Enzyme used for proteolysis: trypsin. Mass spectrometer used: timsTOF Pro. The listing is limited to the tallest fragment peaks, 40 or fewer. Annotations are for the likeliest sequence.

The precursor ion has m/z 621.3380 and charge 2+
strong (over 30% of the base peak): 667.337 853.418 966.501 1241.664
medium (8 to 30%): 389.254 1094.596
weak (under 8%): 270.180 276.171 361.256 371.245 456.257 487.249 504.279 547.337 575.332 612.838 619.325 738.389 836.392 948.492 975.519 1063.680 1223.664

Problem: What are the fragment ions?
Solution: 276.171 b2, 361.256 a3, 371.245 b3-H2O, 389.254 b3, 487.249 y4-NH3, 504.279 y4, 547.337 a4, 575.332 b4, 667.337 y5, 738.389 b5, 836.392 y6-NH3, 853.418 y6, 948.492 y7-H2O, 966.501 y7, 1094.596 y8, 1241.664 p

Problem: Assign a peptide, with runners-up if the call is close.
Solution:
* FKLWYTLDR | almost certain

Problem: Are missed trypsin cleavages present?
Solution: missed=1; after K2.